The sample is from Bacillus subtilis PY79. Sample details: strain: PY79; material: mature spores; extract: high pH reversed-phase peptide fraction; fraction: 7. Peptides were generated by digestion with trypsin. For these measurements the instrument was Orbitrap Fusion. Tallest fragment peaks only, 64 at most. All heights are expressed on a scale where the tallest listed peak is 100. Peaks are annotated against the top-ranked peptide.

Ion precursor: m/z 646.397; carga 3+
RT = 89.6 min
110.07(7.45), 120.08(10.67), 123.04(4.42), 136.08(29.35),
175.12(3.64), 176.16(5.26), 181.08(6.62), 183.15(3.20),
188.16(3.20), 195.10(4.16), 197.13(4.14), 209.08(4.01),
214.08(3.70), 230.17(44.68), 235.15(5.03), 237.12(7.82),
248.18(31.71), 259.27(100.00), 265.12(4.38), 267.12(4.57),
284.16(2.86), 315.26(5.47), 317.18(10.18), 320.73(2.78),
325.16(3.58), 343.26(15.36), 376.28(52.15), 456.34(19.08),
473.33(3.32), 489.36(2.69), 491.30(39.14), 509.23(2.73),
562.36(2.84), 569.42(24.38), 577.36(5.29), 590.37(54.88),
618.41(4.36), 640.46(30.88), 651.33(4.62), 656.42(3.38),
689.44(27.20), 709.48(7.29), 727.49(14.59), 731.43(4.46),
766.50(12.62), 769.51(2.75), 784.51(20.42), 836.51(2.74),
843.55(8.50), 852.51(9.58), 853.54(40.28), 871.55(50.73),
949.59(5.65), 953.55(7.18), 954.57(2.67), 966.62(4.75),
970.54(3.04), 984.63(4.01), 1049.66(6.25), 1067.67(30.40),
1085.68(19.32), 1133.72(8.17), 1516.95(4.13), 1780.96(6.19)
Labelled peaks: 376.28 is y(1) +K[TMT6plex], 491.30 is y(2) +D, 590.37 is y(3) +V, 689.44 is y(4) +V, 852.51 is y(5) +Y, 953.55 is y(6) +T, 343.26 is b(1) +[TMT6plex]-I, 456.34 is b(2) +L, 569.42 is b(3) +L, 640.46 is b(4) +A, 727.49 is b(5) +S, 784.51 is b(6) +G, 871.55 is b(7) +S, 984.63 is b(8) +I, 1085.68 is b(9) +T, 709.48 is b(5)-H2O, 766.50 is b(6)-H2O, 853.54 is b(7)-H2O, 966.62 is b(8)-H2O, 1067.67 is b(9)-H2O, 315.26 is a(1), 843.55 is a(7), 237.12 is internal TY-CO, 265.12 is internal TY, 136.08 is imm Y, 230.17 is cleaved tag
Shortlist: {"[TMT6plex]-ILLASGSITYVVDK[TMT6plex]": "confident, 99%"}
PTMs: a TMT 6/10/11-plex tag on the N-terminus and a TMT 6/10/11-plex tag on K14 | Formula: C84[13C]8H155N17[15N]2O25 | Calculated mass: 1936.1651 Da | Matched intensity: 66% | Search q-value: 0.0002 | Neutral mass: 1936.169 Da
Likely also present: [TMT6plex]-IIAEIFK[TMT6plex]/2 at m/z 646.42, with 656.42 is b(4), 769.51 is b(5), 836.51 is y(5), 949.59 is y(6)